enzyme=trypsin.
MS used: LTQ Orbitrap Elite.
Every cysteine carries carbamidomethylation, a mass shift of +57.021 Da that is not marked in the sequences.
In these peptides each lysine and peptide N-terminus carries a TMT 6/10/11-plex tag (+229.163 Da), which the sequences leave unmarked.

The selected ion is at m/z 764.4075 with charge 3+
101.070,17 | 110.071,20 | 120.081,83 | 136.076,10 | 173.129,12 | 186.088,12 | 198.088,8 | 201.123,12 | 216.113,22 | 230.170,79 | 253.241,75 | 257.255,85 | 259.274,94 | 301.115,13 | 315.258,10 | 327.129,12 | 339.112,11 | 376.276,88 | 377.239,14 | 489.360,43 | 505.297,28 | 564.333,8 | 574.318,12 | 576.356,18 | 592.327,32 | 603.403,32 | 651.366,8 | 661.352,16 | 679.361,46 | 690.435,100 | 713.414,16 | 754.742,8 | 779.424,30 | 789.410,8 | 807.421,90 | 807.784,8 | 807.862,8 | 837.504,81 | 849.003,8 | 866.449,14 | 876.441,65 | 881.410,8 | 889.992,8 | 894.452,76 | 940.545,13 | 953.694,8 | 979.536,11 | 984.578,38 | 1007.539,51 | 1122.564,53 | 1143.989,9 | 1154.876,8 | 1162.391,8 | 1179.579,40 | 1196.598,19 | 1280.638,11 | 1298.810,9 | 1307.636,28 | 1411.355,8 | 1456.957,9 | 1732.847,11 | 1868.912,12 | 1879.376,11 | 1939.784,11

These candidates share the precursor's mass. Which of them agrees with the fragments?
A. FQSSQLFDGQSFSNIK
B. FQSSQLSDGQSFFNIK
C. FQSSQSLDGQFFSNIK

C, FQSSQSLDGQFFSNIK. Matched b and y ions: 10 for A, 13 for B and 16 for C.

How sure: high
Peak identities: y1 at 376.276, y2 at 489.360, y3 at 603.403, y4 at 690.435, y5 at 837.504, y6 at 984.578, b1 at 377.239, b2 at 505.297, b3 at 592.327, b4 at 679.361, b5 at 807.421, b6 at 894.452, b7 at 1007.539, b8 at 1122.564, b9 at 1179.579, b10 at 1307.636, b3-H2O at 574.318, b4-H2O at 661.352, b5-H2O at 789.410, b6-H2O at 876.441, a3 at 564.333, a4 at 651.366, a5 at 779.424, a7 at 979.536, internal-SL-CO at 173.129, internal-GQ at 186.088, internal-SL at 201.123, internal-DGQ at 301.115, Imm-Q at 101.070, Imm-F at 120.081, tag ion at 230.170